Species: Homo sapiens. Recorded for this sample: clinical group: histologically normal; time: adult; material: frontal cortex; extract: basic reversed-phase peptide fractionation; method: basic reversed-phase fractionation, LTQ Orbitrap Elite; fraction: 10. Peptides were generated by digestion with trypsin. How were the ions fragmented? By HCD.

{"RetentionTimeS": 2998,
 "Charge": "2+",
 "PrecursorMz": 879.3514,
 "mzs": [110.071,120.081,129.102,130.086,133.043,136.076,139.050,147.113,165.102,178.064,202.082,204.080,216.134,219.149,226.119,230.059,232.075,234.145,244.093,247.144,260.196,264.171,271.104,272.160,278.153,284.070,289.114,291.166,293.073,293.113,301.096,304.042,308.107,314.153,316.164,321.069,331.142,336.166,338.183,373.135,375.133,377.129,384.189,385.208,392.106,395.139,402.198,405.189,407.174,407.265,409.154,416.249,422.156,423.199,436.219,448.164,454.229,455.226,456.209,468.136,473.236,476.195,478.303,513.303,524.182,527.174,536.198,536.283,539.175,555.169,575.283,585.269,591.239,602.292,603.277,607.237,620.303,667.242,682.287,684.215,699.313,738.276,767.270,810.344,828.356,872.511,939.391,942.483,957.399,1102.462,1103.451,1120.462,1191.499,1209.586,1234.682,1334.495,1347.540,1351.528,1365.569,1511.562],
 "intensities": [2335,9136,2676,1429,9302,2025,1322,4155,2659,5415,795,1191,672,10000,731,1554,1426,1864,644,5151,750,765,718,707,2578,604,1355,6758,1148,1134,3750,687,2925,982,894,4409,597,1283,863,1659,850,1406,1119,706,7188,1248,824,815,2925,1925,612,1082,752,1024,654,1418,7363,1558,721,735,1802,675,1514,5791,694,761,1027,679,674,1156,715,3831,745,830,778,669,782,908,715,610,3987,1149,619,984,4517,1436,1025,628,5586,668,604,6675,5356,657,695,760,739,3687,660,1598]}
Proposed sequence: VFC[+57.0215]C[+57.0215]AYEENMYGSK, 99%
Precursor mass error: -0.7 ppm | Matched intensity: 66% | Bond coverage: 12 of 13 | Protein: Gamma-aminobutyric acid type B receptor subunit 2 (GABBR2, O75899) | Location: 263-276 | Stretches of unproven order: V1-F2
Ion assignments:
147.113 y1
234.145 y2
291.166 y3
454.229 y4
585.269 y5
699.313 y6
828.356 y7
957.399 y8
1120.462 y9
1191.499 y10
1351.528 y11
1511.562 y12
247.144 b2
407.174 b3
129.102 y1-H2O
130.086 y1-NH3
216.134 y2-H2O
436.219 y4-H2O
682.287 y6-NH3
810.344 y7-H2O
939.391 y8-H2O
1334.495 y11-NH3
219.149 a2
204.080 int. C[+57.0215]A-CO
232.075 int. C[+57.0215]A
244.093 int. EN
293.073 int. C[+57.0215]C[+57.0215]-CO
293.113 int. YE
308.107 int. FC[+57.0215]
321.069 int. C[+57.0215]C[+57.0215]
373.135 int. EEN
375.133 int. ENM
392.106 int. C[+57.0215]C[+57.0215]A
395.139 int. C[+57.0215]AY
409.154 int. NMY
422.156 int. YEE
468.136 int. FC[+57.0215]C[+57.0215]
524.182 int. C[+57.0215]AYE
536.198 int. YEEN
539.175 int. FC[+57.0215]C[+57.0215]A
555.169 int. C[+57.0215]C[+57.0215]AY
120.081 imm(F)
133.043 imm(C(cam))
136.076 imm(Y)